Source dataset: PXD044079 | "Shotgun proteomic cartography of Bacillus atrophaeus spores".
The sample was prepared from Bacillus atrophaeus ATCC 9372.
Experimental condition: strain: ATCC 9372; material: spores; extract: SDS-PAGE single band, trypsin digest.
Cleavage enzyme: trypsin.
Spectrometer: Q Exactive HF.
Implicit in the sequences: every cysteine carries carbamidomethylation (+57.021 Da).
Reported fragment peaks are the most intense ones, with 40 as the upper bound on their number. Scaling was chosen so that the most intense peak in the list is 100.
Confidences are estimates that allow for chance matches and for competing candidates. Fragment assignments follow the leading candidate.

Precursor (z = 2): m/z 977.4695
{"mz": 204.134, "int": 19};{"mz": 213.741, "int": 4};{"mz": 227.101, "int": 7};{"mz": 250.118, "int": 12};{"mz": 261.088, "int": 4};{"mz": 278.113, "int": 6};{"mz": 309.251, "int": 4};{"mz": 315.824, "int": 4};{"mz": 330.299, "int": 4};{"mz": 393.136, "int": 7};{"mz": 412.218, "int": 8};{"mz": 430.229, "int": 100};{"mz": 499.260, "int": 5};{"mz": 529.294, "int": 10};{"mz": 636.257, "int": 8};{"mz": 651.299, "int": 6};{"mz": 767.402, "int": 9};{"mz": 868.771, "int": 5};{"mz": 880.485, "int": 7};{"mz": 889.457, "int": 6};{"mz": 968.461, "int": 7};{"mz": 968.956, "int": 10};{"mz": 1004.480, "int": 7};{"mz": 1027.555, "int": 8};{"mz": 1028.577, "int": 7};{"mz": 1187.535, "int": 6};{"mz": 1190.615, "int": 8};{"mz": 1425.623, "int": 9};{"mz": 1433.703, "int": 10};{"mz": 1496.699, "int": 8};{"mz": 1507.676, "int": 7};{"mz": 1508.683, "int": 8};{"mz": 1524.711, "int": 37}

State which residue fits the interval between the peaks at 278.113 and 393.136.
It works out to 115.023, which fits aspartate (D) (residue mass 115.027).

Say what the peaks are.
  204.134 y2
  430.229 y4
  529.294 y5
  767.402 y7
  880.485 y8
  1027.555 y9
  1190.615 y10
  1433.703 y12
  278.113 b2
  393.136 b3
  636.257 b5
  1187.535 b9
  1425.623 b11
  1524.711 b12
  412.218 y4-H2O
  261.088 b2-NH3
  1507.676 b12-NH3
  250.118 a2
  968.461 parent-H2O^2+
  968.956 parent-NH3^2+
  227.101 int(PE)
  1508.683 b12-NH3 isotope

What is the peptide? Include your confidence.
NYDKDQYFLTHVPEGK
Confidence: 99%

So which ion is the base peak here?
m/z 430.229 is due to y4, that is, the last 4 residues (PEGK), charge 1+.